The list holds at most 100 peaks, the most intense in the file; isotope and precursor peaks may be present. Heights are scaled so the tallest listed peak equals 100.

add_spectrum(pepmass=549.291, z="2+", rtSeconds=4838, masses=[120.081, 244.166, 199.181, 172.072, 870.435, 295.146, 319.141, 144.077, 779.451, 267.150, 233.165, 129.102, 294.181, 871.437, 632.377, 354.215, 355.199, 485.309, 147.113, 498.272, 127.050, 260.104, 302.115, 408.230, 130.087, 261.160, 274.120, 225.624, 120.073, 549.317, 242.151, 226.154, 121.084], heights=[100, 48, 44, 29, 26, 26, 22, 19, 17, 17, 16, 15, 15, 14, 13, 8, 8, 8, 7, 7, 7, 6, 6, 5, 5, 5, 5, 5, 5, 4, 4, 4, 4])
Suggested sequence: NGFFFIQPK, 0.99
Share of listed intensity explained: 74%
Source protein: Pistil-specific extensin-like protein (LOC101253856, A0A3Q7FQN2)
Protein positions: 176-184
Protein's organism: Solanum lycopersicum
Order not shown by the fragments: N1-G2, I6-Q7
Fragment ions: y1 at 147.113; y2 at 244.166; y4 at 485.309; y5 at 632.377; y6 at 779.451; b2 at 172.072; b3 at 319.141; y1-H2O at 129.102; y1-NH3 at 130.087; y2-H2O at 226.154; y3-H2O at 354.215; y3-NH3 at 355.199; b3-NH3 at 302.115; a2 at 144.077; int(FI-CO) at 233.165; int(IQ) at 242.151; int(FI) at 261.160; int(FF-CO) at 267.150; int(FF) at 295.146; int(FFI) at 408.230; imm F at 120.081; imm F iso1 at 121.084

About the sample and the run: The sample derives from Solanum lycopersicum. Experimental condition: strain: Micro-Tom; material: stamens from 10 mm floral buds. Enzyme used for proteolysis: trypsin. MS instrument: Q Exactive.